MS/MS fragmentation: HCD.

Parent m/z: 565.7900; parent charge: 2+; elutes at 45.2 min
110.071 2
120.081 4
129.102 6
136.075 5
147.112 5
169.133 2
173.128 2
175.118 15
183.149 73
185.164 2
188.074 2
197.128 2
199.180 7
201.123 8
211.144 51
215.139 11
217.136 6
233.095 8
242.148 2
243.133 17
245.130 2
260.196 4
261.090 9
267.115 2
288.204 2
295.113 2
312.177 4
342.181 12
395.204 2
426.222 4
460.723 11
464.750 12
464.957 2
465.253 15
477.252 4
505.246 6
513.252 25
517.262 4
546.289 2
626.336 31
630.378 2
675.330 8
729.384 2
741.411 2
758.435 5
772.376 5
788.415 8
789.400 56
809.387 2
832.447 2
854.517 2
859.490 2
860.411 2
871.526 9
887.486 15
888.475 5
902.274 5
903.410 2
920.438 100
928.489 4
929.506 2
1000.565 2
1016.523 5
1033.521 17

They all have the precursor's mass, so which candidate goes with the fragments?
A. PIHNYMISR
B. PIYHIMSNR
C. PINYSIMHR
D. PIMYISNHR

D, sequence PIMYISNHR. How many b and y ions match? 6 for A, 6 for B, 7 for C and 14 for D.

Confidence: 99%
Annotation: {"110.071": "H immonium", "136.075": "Y immonium", "173.128": "int(IS-CO)", "175.118": "y1", "183.149": "a2", "201.123": "int(IS)", "211.144": "b2", "217.136": "int(IM-CO)", "245.130": "int(IM)", "267.115": "int(MY-CO)", "295.113": "int(MY)", "312.177": "y2", "342.181": "b3", "395.204": "y6++", "426.222": "y3", "460.723": "y7++", "477.252": "a4", "505.246": "b4", "513.252": "y4", "517.262": "y8++", "626.336": "y5", "772.376": "y6-NH3", "789.400": "y6", "903.410": "y7-NH3", "920.438": "y7", "1033.521": "y8"}